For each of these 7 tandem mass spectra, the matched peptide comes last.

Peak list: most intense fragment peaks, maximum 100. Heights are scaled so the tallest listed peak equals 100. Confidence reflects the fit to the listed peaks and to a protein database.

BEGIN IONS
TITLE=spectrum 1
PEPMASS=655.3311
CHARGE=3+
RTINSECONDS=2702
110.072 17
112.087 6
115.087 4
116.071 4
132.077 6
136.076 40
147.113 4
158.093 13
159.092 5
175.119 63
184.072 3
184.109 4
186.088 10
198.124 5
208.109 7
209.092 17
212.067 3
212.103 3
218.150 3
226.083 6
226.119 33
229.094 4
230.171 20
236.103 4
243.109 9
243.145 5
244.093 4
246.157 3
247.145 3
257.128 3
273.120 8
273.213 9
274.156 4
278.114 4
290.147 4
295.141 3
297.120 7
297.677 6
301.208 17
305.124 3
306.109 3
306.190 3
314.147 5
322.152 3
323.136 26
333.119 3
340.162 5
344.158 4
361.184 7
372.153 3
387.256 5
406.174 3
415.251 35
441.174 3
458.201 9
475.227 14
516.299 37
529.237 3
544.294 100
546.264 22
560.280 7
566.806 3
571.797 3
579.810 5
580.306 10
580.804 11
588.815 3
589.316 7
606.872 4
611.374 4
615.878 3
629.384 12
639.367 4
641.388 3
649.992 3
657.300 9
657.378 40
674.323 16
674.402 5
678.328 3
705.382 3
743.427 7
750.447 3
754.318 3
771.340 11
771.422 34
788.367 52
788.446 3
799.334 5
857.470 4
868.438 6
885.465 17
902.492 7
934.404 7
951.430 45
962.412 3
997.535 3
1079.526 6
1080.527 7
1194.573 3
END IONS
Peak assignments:
m/z 175.119: y1
m/z 290.147: y2
m/z 361.184: y3
m/z 475.227: y4
m/z 546.264: y5
m/z 674.323: y6
m/z 788.367: y7
m/z 951.430: y8
m/z 186.088: b2
m/z 588.815: b8²⁺
m/z 273.120: y2-NH3
m/z 344.158: y3-NH3
m/z 458.201: y4-NH3
m/z 529.237: y5-NH3
m/z 657.300: y6-NH3
m/z 771.340: y7-NH3
m/z 934.404: y8-NH3
m/z 297.120: b3-H2O
m/z 579.810: b8-H2O²⁺
m/z 580.306: b8-NH3²⁺
m/z 158.093: a2
m/z 314.147: int. NQA
m/z 372.153: int. ANAD
m/z 406.174: int. YNQ
m/z 112.087: imm(R-NH3)
m/z 136.076: imm(Y)
m/z 230.171: tag ion
m/z 580.804: b8-NH3²⁺ iso1
Call: ANELNNK[TMT6plex]YNQANADR, 0.99
Modified residues: a TMT 6/10/11-plex tag on K7 | From protein: Lamin Dm0 (Lam, P08928)

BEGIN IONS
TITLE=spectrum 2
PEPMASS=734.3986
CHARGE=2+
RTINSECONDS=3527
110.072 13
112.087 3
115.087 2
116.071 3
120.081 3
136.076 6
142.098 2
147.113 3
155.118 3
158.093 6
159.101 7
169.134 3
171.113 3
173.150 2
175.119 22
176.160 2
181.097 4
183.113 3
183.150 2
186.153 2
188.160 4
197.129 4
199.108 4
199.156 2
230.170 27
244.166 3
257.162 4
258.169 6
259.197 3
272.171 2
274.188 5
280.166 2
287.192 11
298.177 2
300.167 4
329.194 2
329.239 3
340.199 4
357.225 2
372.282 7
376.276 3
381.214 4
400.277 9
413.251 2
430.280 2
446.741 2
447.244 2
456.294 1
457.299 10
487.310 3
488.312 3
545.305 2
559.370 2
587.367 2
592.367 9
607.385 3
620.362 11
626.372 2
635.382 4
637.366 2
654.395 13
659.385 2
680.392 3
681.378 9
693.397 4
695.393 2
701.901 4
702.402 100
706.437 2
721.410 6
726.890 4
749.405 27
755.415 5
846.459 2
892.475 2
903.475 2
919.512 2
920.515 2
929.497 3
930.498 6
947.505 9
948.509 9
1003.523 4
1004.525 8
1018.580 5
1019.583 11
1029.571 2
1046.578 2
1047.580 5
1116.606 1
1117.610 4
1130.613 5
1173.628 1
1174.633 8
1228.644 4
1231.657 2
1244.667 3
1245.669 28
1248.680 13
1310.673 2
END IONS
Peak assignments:
m/z 175.119: y1
m/z 274.188: y2
m/z 287.192: b1
m/z 400.277: b2
m/z 457.299: b3
m/z 620.362: b4
m/z 749.405: b5
m/z 846.459: b6
m/z 947.505: b7
m/z 1046.578: b8
m/z 158.093: y1-NH3
m/z 257.162: y2-NH3
m/z 357.225: y3-CH4SO
m/z 456.294: y4-CH4SO
m/z 654.395: y6-CH4SO
m/z 1003.523: y9-CH4SO
m/z 1116.606: y10-CH4SO
m/z 929.497: b7-H2O
m/z 259.197: a1
m/z 372.282: a2
m/z 592.367: a4
m/z 721.410: a5
m/z 919.512: a7
m/z 1018.580: a8
m/z 701.901: precursor-CH4SO²⁺
m/z 280.166: int. PTV-H2O
m/z 298.177: int. PTV
m/z 112.087: imm(R-NH3)
m/z 136.076: imm(Y)
m/z 230.170: tag ion
m/z 702.402: precursor-CH4SO²⁺ iso1
m/z 920.515: a7 iso1
m/z 930.498: b7-H2O iso1
m/z 948.509: b7 iso1
m/z 1004.525: y9-CH4SO iso1
m/z 1019.583: a8 iso1
m/z 1047.580: b8 iso1
m/z 1117.610: y10-CH4SO iso1
Call: [TMT6plex]-GLGYEPTVM[Oxidation]VR at M+1, 0.99
Modified residues: a TMT 6/10/11-plex tag on the N-terminus and oxidation on M9

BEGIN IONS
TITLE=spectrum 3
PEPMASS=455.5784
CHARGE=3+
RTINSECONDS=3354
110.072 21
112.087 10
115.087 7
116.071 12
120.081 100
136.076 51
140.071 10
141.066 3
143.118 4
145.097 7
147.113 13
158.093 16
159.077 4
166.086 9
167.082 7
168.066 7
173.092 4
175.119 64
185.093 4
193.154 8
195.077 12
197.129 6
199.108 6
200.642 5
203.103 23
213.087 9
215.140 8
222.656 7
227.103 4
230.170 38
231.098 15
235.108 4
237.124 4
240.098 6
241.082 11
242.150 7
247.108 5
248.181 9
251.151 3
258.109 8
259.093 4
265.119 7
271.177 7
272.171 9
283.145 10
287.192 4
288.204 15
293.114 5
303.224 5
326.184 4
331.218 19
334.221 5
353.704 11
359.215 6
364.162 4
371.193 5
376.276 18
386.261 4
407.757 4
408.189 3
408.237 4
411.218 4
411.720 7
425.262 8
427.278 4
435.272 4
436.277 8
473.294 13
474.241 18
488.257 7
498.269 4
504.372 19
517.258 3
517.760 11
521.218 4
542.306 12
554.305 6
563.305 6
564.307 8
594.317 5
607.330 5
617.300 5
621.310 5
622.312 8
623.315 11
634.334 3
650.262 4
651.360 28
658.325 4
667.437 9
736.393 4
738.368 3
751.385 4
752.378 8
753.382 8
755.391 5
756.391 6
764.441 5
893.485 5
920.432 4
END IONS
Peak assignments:
m/z 175.119: y1
m/z 288.204: y2
m/z 222.656: y3²⁺
m/z 353.704: y5²⁺
m/z 411.218: y6²⁺
m/z 517.258: y8²⁺
m/z 331.218: b1
m/z 658.325: b4
m/z 158.093: y1-NH3
m/z 271.177: y2-NH3
m/z 427.278: y3-NH3
m/z 542.306: y4-NH3
m/z 303.224: a1
m/z 112.087: imm(R-NH3)
m/z 120.081: imm(F)
m/z 230.170: tag ion
m/z 411.720: y6²⁺ iso1
m/z 517.760: y8²⁺ iso1
Call: [TMT6plex]-TPDDFDRLR at M+1, 0.99
Modified residues: a TMT 6/10/11-plex tag on the N-terminus

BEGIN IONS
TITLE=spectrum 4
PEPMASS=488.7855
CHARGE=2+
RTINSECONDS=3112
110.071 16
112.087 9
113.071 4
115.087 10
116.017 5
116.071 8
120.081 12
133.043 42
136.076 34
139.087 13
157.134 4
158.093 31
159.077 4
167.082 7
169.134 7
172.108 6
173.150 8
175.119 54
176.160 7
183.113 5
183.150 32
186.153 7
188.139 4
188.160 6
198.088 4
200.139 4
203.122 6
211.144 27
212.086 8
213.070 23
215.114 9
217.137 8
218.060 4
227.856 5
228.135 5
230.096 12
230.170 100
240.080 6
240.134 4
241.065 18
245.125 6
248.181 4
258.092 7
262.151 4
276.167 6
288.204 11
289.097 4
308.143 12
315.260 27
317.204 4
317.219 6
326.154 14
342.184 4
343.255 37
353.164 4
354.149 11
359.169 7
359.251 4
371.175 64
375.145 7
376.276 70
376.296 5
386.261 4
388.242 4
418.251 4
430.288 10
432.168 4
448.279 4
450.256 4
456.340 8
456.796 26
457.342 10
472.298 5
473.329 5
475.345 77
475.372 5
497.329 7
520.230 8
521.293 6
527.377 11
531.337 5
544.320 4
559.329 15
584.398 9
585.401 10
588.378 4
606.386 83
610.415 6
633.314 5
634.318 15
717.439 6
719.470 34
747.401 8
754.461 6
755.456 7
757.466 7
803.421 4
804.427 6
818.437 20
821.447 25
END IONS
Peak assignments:
m/z 175.119: y1
m/z 520.230: y5
m/z 633.314: y6
m/z 343.255: b1
m/z 456.340: b2
m/z 527.377: b3
m/z 584.398: b4
m/z 158.093: y1-NH3
m/z 215.114: y2-NH3
m/z 375.145: y3-NH3
m/z 432.168: y4-NH3
m/z 315.260: a1
m/z 112.087: imm(R-NH3)
m/z 133.043: imm(C(cam))
m/z 230.170: tag ion
m/z 585.401: b4 iso1
m/z 634.318: y6 iso1
Call: [TMT6plex]-LLAGC[Carbamidomethyl]GR at M+1, 0.95
Modified residues: a TMT 6/10/11-plex tag on the N-terminus and carbamidomethylation on C5

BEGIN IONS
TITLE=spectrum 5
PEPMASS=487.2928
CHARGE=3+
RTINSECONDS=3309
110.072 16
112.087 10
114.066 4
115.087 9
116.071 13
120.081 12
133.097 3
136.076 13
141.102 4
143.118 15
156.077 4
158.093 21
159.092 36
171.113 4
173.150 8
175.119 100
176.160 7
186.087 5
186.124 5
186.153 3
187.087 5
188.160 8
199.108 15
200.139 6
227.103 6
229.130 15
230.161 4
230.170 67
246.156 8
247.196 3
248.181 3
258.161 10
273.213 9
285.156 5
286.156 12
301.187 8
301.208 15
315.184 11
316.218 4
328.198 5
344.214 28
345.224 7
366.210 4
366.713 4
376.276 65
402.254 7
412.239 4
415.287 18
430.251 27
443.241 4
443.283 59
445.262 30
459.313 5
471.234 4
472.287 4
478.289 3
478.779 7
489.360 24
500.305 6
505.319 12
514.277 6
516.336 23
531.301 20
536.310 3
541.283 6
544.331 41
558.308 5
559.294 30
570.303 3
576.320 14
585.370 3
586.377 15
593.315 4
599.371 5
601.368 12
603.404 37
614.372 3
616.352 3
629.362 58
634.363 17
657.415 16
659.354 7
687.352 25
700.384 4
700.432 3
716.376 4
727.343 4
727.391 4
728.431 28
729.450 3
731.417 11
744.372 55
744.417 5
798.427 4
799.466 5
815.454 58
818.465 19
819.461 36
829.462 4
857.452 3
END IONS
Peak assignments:
m/z 376.276: y1
m/z 505.319: y2
m/z 634.363: y3
m/z 731.417: y4
m/z 366.210: y4²⁺
m/z 445.262: b2
m/z 544.331: b3
m/z 657.415: b4
m/z 616.352: y3-H2O
m/z 516.336: a3
m/z 230.170: tag ion
m/z 366.713: y4²⁺ iso1
Call: [TMT6plex]-TNVLAPEEK[TMT6plex] at M+1, 0.95
Modified residues: a TMT 6/10/11-plex tag on the N-terminus and a TMT 6/10/11-plex tag on K9 | From protein: AFG3 like matrix AAA peptidase subunit 2, isoform A (Afg3l2, Q8T4G5)
Probable co-eluting peptide: [TMT6plex]-AEEQGINLK[TMT6plex]/3 at m/z 487.29, with b2 430.251, y2 489.360, b3 559.294, y3 603.404, b4 687.352, b5 744.372

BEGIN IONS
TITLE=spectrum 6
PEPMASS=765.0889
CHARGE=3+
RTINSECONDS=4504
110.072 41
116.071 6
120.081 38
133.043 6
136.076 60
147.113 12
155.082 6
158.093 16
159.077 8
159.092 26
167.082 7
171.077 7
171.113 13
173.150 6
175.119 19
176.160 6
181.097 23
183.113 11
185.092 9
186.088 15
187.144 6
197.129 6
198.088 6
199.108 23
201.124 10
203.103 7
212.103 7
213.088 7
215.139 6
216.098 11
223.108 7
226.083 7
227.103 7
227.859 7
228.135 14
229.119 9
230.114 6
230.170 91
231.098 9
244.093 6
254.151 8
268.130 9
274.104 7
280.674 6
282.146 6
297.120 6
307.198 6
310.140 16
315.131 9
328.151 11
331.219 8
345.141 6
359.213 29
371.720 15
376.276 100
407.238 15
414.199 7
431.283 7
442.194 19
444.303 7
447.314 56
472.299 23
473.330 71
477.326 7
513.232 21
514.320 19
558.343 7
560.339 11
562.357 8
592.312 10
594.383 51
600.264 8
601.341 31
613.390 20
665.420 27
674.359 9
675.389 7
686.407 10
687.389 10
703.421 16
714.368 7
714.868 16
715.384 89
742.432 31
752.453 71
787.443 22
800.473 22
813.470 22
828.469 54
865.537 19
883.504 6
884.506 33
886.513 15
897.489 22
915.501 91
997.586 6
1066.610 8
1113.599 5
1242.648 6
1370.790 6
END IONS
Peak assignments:
m/z 376.276: y1
m/z 447.314: y2
m/z 594.383: y3
m/z 665.420: y4
m/z 752.453: y5
m/z 865.537: y6
m/z 359.213: b1
m/z 472.299: b2
m/z 601.341: b3
m/z 715.384: b4
m/z 828.469: b5
m/z 915.501: b6
m/z 1113.599: b8
m/z 1242.648: b9
m/z 897.489: b6-H2O
m/z 331.219: a1
m/z 444.303: a2
m/z 687.389: a4
m/z 800.473: a5
m/z 297.120: int. ENA-H2O
m/z 310.140: int. PTE-H2O
m/z 315.131: int. ENA
m/z 328.151: int. PTE
m/z 345.141: int. TEN
m/z 442.194: int. PTEN
m/z 513.232: int. PTENA
m/z 120.081: imm(F)
m/z 230.170: tag ion
Call: [TMT6plex]-EIENISPTENAISAFAK[TMT6plex] at M+1, 0.99
Modified residues: a TMT 6/10/11-plex tag on the N-terminus and a TMT 6/10/11-plex tag on K17 | From protein: FI07923p (Karybeta3, Q9VN44)

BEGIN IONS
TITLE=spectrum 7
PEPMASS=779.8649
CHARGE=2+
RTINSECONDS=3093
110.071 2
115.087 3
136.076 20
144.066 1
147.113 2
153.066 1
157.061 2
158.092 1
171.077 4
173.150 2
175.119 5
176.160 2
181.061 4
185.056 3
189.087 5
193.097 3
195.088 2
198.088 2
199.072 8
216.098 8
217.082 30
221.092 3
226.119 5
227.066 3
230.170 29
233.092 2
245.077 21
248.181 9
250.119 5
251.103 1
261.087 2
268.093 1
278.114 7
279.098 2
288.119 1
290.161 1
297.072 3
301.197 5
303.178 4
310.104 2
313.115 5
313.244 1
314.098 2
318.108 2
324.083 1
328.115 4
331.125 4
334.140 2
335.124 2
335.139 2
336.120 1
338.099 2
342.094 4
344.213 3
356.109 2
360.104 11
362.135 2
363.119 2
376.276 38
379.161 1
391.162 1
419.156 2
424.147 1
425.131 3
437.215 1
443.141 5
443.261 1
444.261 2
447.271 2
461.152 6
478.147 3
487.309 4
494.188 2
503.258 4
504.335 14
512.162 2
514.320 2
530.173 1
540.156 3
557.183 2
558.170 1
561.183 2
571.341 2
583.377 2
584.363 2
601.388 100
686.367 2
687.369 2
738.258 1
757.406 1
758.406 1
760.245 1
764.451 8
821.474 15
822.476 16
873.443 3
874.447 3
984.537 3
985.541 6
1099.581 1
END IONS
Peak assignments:
m/z 376.276: y1
m/z 504.335: y2
m/z 601.388: y3
m/z 764.451: y4
m/z 821.474: y5
m/z 984.537: y6
m/z 245.077: b2
m/z 360.104: b3
m/z 461.152: b4
m/z 738.258: b6
m/z 487.309: y2-NH3
m/z 583.377: y3-H2O
m/z 584.363: y3-NH3
m/z 227.066: b2-H2O
m/z 342.094: b3-H2O
m/z 443.141: b4-H2O
m/z 557.183: b5-H2O
m/z 558.170: b5-NH3
m/z 217.082: a2
m/z 193.097: int. YG-CO
m/z 198.088: int. TN-H2O
m/z 216.098: int. TN
m/z 221.092: int. YG
m/z 226.119: int. PQ
m/z 250.119: int. NY-CO
m/z 278.114: int. NY
m/z 313.115: int. DTN-H2O
m/z 331.125: int. DTN
m/z 379.161: int. TNY
m/z 494.188: int. DTNY
m/z 136.076: imm(Y)
m/z 230.170: tag ion
Call: DEDTNYGYPQK[TMT6plex], 0.99
Modified residues: a TMT 6/10/11-plex tag on K11 | From protein: Small ribosomal subunit protein RACK1 (Rack1, O18640)

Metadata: Sample organism: Drosophila melanogaster. Conditions of this sample: extract: iPOND streptavidin pull-down of EdU-labelled nascent chromatin; multiplexed conditions: EdU pulse and thymidine chase replicates. Proteins were digested with trypsin. Fragmentation = HCD.